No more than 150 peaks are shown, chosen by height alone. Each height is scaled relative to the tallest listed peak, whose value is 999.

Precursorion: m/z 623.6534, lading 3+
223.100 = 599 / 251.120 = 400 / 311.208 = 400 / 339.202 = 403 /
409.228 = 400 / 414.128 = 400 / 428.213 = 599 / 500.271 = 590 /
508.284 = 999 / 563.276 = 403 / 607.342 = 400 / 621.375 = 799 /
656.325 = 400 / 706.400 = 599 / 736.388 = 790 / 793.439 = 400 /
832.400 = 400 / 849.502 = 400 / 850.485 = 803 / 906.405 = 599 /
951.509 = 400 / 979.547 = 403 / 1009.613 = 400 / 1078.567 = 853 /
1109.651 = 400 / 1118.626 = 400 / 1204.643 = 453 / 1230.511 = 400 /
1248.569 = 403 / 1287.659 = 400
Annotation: [(508.284, "y4+"), (621.375, "y5+"), (736.388, "y6+"), (1078.567, "y9+"), (563.276, "b5+"), (906.405, "b8+"), (1248.569, "b11+"), (428.213, "internal-QAVE")]
Putative peptide: SYIQAVEDLNDLVFSR, probability 90%
PTMs: none | Formula: C83H129N21O28 | Theoretical neutral mass: 1867.9316 Da | Precursor mass error: +3.6 ppm | Matched intensity: 36% | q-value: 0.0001 | Protein: Cytochrome P450 4A12A (Cyp4a12a, Q91WL5) | Residues: 214-229

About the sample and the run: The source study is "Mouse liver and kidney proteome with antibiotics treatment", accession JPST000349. Species of origin: Mus musculus. Enzyme used for proteolysis: trypsin. The spectra were recorded on TripleTOF 5600.